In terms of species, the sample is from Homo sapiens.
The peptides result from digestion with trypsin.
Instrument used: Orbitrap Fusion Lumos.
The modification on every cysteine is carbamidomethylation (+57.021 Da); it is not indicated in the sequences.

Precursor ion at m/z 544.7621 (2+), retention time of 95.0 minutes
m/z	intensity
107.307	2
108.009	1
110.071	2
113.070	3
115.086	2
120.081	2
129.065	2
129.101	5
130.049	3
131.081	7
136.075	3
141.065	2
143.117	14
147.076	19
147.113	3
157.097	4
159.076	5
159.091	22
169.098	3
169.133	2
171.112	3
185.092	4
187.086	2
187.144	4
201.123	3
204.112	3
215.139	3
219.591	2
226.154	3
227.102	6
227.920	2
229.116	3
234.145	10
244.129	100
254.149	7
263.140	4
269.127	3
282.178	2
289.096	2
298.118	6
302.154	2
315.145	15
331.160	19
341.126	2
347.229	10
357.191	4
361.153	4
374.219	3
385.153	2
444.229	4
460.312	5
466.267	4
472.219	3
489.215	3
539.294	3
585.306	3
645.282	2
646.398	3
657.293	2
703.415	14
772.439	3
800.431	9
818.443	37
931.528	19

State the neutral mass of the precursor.
1087.510 Da, the result of (m/z minus 1.00728) times 2.

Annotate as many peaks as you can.
147.076 (y1), 244.129 (y2), 331.160 (y3), 171.112 (b2), 357.191 (b3), 645.282 (b5), 129.065 (y1-H2O), 130.049 (y1-NH3), 227.102 (y2-NH3), 143.117 (a2), 157.097 (int(SP-CO)), 185.092 (int(SP)), 201.123 (int(LS)), 289.096 (int(QC)), 315.145 (int(WQ)), 361.153 (int(CLS)), 489.215 (int(QCLS)), 159.091 (immonium W)

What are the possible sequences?
GIWQCLSPQ (confidence 0.99)

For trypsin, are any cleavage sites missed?
No missed cleavages.

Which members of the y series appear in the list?
y1, y2 and y3.

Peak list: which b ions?
b2, b3 and b5.